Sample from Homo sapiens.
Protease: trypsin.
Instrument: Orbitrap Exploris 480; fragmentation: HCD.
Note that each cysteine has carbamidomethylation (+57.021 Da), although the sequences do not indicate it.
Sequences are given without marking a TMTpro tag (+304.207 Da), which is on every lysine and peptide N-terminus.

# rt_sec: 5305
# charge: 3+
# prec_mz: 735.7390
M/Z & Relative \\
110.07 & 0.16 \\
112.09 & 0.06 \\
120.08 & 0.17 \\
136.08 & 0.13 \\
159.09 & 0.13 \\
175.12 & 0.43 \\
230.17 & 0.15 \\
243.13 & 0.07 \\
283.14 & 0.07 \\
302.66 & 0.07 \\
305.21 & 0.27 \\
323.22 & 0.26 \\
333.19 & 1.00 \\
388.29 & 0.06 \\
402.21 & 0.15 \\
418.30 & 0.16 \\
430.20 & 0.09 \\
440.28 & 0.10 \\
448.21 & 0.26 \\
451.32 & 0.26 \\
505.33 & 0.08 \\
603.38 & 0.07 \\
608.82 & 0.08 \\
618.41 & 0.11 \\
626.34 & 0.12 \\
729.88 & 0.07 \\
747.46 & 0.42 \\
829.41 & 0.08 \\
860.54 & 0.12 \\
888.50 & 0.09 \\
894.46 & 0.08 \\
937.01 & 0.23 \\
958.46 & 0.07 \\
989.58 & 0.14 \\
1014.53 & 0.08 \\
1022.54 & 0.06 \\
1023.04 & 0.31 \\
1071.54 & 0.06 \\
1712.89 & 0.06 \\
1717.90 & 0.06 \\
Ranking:
* LSLEIEQLELQ(+0.98)RDSAR 0.98
Modifications: deamidation on Q11 | Molecular formula: C88[13C]7H162N24[15N]2O33 | Calculated monoisotopic mass: 2204.1973 Da | Mass error: -1.0 ppm | Bonds covered: 10 of 15 | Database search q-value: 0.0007 | Protein: C4b-binding protein alpha chain (C4BPA, P04003) | Observed mass: 2204.195 Da
Fragment assignments: 333.19 (y3) | 175.12 (y1) | 747.46 (b4) | 305.21 (tag ion) | 448.21 (y4) | 937.01 (b13^2) | 418.30 (b1) | 989.58 (b6) | 860.54 (b5) | 618.41 (b3) | 430.20 (y4-H2O) | 608.82 (y10^2) | 894.46 (y15^2) | 829.41 (y7-NH3) | 505.33 (b2) | 243.13 (int LE) | 958.46 (y8-NH3) | 729.88 (y12^2) | 302.66 (y5^2) | 112.09 (imm. R-NH3) | 1071.54 (y9-NH3)